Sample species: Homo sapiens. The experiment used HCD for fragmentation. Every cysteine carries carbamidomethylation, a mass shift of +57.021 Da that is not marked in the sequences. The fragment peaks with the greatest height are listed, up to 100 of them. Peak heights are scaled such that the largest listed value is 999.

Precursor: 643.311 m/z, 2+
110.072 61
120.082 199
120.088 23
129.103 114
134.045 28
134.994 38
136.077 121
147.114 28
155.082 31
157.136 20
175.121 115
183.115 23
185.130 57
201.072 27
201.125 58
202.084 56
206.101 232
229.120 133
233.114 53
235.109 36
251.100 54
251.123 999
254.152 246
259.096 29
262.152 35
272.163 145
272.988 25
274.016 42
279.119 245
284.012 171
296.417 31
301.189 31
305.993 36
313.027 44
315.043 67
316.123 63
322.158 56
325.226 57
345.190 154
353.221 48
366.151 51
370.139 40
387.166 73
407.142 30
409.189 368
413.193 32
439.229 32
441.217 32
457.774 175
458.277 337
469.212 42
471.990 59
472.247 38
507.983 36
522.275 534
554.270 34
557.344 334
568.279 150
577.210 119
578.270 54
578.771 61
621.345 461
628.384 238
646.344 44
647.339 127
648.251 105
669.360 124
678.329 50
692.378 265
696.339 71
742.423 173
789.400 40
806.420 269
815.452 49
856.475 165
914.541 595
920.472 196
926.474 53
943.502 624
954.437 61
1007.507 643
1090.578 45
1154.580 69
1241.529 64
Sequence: MFSNNAVISM[Oxidation]R
Match confidence: very strong
Molecular formula: C53H88N16O17S2
Monoisotopic mass: 1284.5955 Da
Matched intensity: 63%
Taxon: Homo sapiens
Order not fixed by the main ion series: none
Identified fragments:
y1+ +R	175.12
y2+ +M[Oxidation]	322.16
y3+ +S	409.19
y4+ +I	522.28
y5+ +V	621.35
y6+ +A	692.38
y7+ +N	806.42
y8+ +N	920.47
y9+ +S	1007.51
y10+ +F	1154.58
b2+ +MF	279.12
b3+ +S	366.15
y3-CH4SO+	345.19
y4-CH4SO+	458.28
y5-CH4SO+	557.34
y6-CH4SO+	628.38
y7-CH4SO+	742.42
y7-NH3+	789.40
y8-CH4SO+	856.48
y9-CH4SO+	943.50
y10-CH4SO+	1090.58
b5-NH3+	577.21
b6-NH3+	648.25
a2+	251.12
int. IS-H2O	183.12
int. IS	201.13
int. SN	202.08
int. FS	235.11
int. SNNA	387.17
immonium F	120.08